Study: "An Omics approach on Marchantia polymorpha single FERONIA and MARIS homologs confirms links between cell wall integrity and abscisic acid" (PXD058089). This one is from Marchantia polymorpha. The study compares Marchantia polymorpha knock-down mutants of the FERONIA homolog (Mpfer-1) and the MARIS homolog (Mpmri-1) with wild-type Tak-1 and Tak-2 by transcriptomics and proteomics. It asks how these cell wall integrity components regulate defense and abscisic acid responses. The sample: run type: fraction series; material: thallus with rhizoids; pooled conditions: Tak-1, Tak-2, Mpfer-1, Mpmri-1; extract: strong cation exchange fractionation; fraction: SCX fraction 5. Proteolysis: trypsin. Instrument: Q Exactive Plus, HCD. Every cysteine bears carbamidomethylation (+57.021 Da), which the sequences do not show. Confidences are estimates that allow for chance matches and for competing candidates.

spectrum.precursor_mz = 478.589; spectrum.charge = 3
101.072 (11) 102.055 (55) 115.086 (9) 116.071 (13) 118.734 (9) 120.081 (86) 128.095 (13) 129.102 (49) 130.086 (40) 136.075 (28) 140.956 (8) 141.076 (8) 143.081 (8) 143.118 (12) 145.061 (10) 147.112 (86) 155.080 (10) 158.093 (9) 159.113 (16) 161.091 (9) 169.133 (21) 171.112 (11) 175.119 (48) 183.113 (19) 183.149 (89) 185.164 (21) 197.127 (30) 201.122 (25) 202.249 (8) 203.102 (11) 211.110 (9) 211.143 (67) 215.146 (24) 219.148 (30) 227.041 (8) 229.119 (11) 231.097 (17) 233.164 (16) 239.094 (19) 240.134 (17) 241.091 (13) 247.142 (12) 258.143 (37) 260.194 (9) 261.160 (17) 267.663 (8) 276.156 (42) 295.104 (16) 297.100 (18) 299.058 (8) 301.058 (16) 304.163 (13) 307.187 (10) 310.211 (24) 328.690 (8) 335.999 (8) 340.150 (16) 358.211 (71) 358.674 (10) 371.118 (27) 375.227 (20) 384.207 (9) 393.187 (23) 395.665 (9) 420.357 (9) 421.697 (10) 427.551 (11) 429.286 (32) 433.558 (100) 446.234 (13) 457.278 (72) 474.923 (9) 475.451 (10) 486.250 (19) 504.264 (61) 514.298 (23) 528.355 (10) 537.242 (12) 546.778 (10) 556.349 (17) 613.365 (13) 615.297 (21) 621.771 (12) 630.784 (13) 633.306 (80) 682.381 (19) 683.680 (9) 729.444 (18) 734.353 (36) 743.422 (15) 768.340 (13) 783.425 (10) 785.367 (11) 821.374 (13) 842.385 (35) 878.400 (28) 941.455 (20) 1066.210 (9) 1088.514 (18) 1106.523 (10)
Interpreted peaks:
147.112: y1 +K
276.156: y2 +E
504.264: y4 +EV
633.306: y5 +E
734.353: y6 +T
878.400: y8 +GS
197.127: b2 +VP
310.211: b3 +L
457.278: b4 +F
556.349: b5 +V
613.365: b6 +G
129.102: y1-H2O
130.086: y1-NH3
258.143: y2-H2O
486.250: y4-H2O
615.297: y5-H2O
358.674: y6-H2O++
1106.523: y10-H2O
169.133: a2
429.286: a4
528.355: a5
304.163: int(FVG)
358.211: int(PLF)
514.298: int(PLFVG)
102.055: immonium E
120.081: immonium F
Putative IDs:
- VPLFVGSTEEVEK, 98%
Molecular formula: C65H104N14O22; Intensity explained: 44%; Cleavages seen: 10 of 12; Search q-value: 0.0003; Species: Marchantia polymorpha; Measured neutral mass: 1432.745 Da